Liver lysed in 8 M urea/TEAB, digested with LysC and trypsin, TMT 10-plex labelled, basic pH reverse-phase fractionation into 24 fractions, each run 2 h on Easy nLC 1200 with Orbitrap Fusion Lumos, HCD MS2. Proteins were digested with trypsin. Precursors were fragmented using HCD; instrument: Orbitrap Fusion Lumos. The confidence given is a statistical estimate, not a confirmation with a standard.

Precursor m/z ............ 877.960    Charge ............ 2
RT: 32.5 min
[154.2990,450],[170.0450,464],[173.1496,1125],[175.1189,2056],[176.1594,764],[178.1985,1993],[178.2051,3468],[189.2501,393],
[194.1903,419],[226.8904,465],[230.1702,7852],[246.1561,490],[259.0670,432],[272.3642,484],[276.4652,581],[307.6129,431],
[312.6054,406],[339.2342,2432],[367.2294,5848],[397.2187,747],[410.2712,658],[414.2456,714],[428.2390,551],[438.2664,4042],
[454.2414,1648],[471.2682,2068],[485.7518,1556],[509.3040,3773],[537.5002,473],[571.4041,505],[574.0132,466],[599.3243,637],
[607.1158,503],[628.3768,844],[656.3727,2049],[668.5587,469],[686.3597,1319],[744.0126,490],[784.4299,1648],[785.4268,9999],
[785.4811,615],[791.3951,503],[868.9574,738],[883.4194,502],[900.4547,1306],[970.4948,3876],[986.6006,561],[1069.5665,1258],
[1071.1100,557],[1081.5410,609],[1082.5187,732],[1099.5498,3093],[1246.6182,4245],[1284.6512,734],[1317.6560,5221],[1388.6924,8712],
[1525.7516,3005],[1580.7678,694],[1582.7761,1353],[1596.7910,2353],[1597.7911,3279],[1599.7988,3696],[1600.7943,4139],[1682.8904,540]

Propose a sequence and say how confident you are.
(tmt)-HAAFQADVSQGPAAR [99%]

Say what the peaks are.
175.1189: y1
246.1561: y2
414.2456: y4
471.2682: y5
599.3243: y6
686.3597: y7
785.4268: y8
900.4547: y9
1099.5498: y11
1246.6182: y12
1317.6560: y13
1388.6924: y14
367.2294: b1
438.2664: b2
509.3040: b3
656.3727: b4
784.4299: b5
970.4948: b7
485.7518: b7 2+
1069.5665: b8
1284.6512: b10
397.2187: y4-NH3
454.2414: y5-NH3
883.4194: y9-NH3
1081.5410: y11-H2O
1082.5187: y11-NH3
339.2342: a1
410.2712: a2
628.3768: a4
868.9574: precursor-H2O 2+
230.1702: intact tag

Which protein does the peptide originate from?
(3R)-3-hydroxyacyl-CoA dehydrogenase (Hsd17b8, P50171), residues 67 to 81.

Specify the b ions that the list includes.
b1, b2, b3, b4, b5, b7, b8 and b10.

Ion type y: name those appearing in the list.
y1, y2, y4, y5, y6, y7, y8, y9, y11, y12, y13 and y14.

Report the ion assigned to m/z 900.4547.
mz=900.4547; ion=y9; description=the last 9 residues (DVSQGPAAR), charge 1+